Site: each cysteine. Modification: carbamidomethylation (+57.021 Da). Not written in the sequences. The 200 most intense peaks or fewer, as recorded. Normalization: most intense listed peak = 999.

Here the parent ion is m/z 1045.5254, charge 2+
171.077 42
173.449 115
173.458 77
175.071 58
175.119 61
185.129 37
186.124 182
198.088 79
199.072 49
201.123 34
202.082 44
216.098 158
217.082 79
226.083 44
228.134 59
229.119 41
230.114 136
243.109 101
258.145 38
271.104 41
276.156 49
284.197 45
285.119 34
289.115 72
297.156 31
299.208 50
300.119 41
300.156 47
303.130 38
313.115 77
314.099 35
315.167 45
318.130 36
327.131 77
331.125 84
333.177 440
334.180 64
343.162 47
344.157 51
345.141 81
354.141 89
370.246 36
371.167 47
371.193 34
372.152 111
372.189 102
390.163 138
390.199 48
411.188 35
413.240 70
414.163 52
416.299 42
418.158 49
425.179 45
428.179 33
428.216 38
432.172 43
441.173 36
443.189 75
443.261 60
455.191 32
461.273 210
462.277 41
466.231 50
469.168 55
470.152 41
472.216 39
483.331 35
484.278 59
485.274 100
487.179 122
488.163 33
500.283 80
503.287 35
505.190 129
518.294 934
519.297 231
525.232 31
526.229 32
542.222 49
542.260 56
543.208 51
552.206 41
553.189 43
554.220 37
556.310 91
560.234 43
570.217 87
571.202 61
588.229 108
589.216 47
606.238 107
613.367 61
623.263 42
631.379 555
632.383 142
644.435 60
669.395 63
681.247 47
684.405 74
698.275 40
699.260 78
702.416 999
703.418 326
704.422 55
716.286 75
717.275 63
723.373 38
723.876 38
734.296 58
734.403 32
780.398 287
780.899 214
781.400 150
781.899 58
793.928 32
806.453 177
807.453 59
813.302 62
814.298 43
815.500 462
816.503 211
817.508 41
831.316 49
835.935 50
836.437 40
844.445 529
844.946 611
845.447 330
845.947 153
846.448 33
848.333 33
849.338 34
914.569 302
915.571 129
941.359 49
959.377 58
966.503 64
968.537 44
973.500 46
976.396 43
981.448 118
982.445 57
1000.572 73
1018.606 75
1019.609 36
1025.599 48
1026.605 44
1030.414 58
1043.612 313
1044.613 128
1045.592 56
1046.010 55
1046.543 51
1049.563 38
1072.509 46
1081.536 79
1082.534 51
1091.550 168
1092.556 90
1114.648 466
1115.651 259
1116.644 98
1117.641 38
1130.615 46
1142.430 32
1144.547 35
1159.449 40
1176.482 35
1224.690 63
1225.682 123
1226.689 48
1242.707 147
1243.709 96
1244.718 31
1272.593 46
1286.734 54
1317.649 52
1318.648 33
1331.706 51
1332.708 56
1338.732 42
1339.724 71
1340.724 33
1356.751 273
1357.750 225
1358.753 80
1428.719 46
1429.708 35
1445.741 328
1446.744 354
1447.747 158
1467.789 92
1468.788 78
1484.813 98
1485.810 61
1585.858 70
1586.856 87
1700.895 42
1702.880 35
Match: SSNTDTQNQAEVIALGKGEK - 0.99
Modified residues: none | Elemental formula: C85H144N26O35 | Intensity explained: 61% | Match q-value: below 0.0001 | Protein's organism: Fusobacterium nucleatum | Neutral mass: 2089.036 Da | Order taken from the database: E19-K20
Annotation:
mz,ion
175.071,b2
185.129,int(IA)
186.124,int(GK)
198.088,int(NT-18)
199.072,int(TD-18)
201.123,int(EV-28)
202.082,int(SN)
216.098,int(NT)
217.082,int(TD)
229.119,int(EV)
230.114,int(TQ)
243.109,int(QN)
258.145,y2-18
271.104,b3-18
276.156,y2
284.197,int(VIA)
285.119,int(SNT-18)
289.115,b3
299.208,int(LGK)
300.119,int(TDT-18)
300.156,int(AEV)
303.130,int(SNT)
313.115,int(NTD-18)
315.167,y3-18
318.130,int(TDT)
327.131,int(DTQ-18)
331.125,int(NTD)
333.177,y3
334.180,y3 M+1
344.157,int(TQN)
345.141,int(DTQ)
370.246,int(ALGK)
371.167,int(QNQ)
372.152,b4-18
372.189,int(GKGE)
390.163,b4
413.240,int(AEVI)
418.158,int(SNTD)
428.216,int(QAEV)
432.172,int(NTDT)
443.189,int(NQAE)
443.261,y4-18
461.273,y4
462.277,y4 M+1
472.216,int(TQNQ)
487.179,b5-18
488.163,b5-17
500.283,y5-18
505.190,b5
518.294,y5
519.297,y5 M+1
588.229,b6-18
589.216,b6-17
606.238,b6
613.367,y6-18
631.379,y6
632.383,y6 M+1
684.405,y7-18
702.416,y7
703.418,y7 M+1
704.422,y7 M+2
716.286,b7-18
717.275,b7-17
734.296,b7
815.500,y8
816.503,y8 M+1
817.508,y8 M+2
831.316,b8-17
848.333,b8
849.338,b8 M+1
914.569,y9
915.571,y9 M+1
959.377,b9-17
976.396,b9
1025.599,y10-18
1026.605,y10-18 M+1
1030.414,b10-17
1043.612,y10
1044.613,y10 M+1
1114.648,y11
1115.651,y11 M+1
1159.449,b11-17
1176.482,b11
1224.690,y12-18
1225.682,y12-17
1226.689,y12-17 M+1
1242.707,y12
1243.709,y12 M+1
1244.718,y12 M+2
1338.732,y13-18
1339.724,y13-17
1340.724,y13-17 M+1
1356.751,y13
1357.750,y13 M+1
1358.753,y13 M+2
1467.789,y14-17
1468.788,y14-17 M+1
1484.813,y14
1485.810,y14 M+1
1585.858,y15
1586.856,y15 M+1
1700.895,y16

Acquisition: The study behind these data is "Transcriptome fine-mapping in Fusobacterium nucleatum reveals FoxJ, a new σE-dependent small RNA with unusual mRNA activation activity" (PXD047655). The sample comes from Fusobacterium nucleatum subsp. nucleatum ATCC 23726. The sample: strain: ATCC 23726; material: cells; genome: NZ_CP028109.1. Cleavage enzyme: trypsin. The mass spectrometer used was Orbitrap Fusion, with HCD as the fragmentation method.